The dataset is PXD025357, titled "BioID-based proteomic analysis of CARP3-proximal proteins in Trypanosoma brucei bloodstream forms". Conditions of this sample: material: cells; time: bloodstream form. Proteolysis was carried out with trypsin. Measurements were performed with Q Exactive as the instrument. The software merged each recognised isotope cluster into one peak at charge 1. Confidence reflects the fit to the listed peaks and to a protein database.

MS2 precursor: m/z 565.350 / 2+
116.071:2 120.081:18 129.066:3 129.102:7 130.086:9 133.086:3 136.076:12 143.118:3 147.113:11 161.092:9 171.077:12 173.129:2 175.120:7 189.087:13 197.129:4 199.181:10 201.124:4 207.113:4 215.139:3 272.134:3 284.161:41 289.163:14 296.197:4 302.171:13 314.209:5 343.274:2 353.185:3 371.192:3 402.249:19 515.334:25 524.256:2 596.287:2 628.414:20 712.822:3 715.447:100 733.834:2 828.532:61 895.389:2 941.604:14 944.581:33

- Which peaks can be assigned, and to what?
  m/z 175.120: y1 +R
m/z 289.163: y3 +GG
m/z 402.249: y4 +L
m/z 515.334: y5 +L
m/z 628.414: y6 +L
m/z 715.447: y7 +S
m/z 828.532: y8 +L
m/z 941.604: y9 +L
m/z 189.087: b2 +TS
m/z 302.171: b3 +L
m/z 272.134: y3-NH3
m/z 171.077: b2-H2O
m/z 284.161: b3-H2O
m/z 161.092: a2
m/z 173.129: int. SL-CO
m/z 201.124: int. SL
m/z 296.197: int. SLL-H2O
m/z 314.209: int. SLL

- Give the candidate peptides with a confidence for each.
  TSLLSLLLGGR
Probability: 99%

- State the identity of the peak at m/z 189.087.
  Ion: b2. m/z: 189.087. Corresponds to the first 2 residues (TS), charge 1+.

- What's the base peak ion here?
  The m/z 715.447 peak is y7, meaning the last 7 residues (SLLLGGR), charge 1+.

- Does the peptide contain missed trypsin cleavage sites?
  No, none.